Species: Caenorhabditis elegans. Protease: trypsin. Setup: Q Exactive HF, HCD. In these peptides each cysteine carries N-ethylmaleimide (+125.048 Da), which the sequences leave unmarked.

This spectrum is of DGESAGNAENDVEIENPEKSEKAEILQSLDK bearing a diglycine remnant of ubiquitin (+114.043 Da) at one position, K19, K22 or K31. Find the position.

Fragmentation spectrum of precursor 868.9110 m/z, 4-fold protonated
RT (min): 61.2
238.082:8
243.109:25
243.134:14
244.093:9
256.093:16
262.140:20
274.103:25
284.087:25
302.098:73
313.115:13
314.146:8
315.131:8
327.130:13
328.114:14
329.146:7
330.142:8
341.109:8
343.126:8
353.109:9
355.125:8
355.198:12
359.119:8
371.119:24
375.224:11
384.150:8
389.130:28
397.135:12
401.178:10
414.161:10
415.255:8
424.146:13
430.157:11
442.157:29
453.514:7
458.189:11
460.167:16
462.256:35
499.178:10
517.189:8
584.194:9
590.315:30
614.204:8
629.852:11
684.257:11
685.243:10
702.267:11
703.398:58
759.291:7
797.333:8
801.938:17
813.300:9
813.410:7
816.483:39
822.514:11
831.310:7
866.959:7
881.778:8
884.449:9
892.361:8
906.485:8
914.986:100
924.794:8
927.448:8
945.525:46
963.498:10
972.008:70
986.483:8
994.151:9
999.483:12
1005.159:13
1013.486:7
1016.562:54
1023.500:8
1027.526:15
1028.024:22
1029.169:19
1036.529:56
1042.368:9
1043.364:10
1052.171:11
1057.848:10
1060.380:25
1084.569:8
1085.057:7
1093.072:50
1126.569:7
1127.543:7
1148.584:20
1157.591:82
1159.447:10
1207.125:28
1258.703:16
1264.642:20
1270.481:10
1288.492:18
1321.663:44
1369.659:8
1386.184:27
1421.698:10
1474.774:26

The modification sits at K22, so the peptide is DGESAGNAENDVEIENPEKSEK[+114.0429]AEILQSLDK. On the basis of y(10)++ at 629.852, y(10) at 1258.703 and y(12) at 1474.774, the site that fits is K22, not K19. The signal assigned to y(6) at 703.398, y(8) at 945.525 and y(9) at 1016.562 is compatible with K22 and not with K31.

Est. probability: 99%
Fragment assignments: int AGN 243.109, int EI 243.134, int EN 244.093, y(2) 262.140, a(3) 274.103, b(3)-H2O 284.087, b(3) 302.098, int AGNA 314.146, int NAE 315.131, int NDV 329.146, int SAGN 330.142, int END-H2O 341.109, int PEK 355.198, int END 359.119, b(4)-H2O 371.119, y(3) 375.224, b(4) 389.130, int AEND 430.157, b(5)-H2O 442.157, int ENDV 458.189, b(5) 460.167, y(4) 462.256, b(6)-H2O 499.178, b(6) 517.189, y(5) 590.315, b(7)-NH3 614.204, y(10)++ 629.852, b(8)-H2O 684.257, b(8)-NH3 685.243, b(8) 702.267, y(6) 703.398, y(13)++ 801.938, b(9)-H2O 813.300, int PEKSEK[+114.0429] 813.410, y(7) 816.483, b(9) 831.310, y(15)++ 914.986, y(8) 945.525, y(16)-NH3++ 963.498, y(16)++ 972.008, y(26)+++ 1005.159, y(9) 1016.562, y(17)-H2O++ 1027.526, y(17)-NH3++ 1028.024, y(17)++ 1036.529, b(11)-H2O 1042.368, b(11)-NH3 1043.364, y(28)+++ 1057.848, b(11) 1060.380, y(18)++ 1093.072, y(19)-H2O++ 1148.584, y(19)++ 1157.591, b(12) 1159.447, y(20)++ 1207.125, y(10) 1258.703, y(21)++ 1264.642, b(13)-H2O 1270.481, b(13) 1288.492, y(22)++ 1321.663, y(23)++ 1386.184, y(24)++ 1421.698, y(12) 1474.774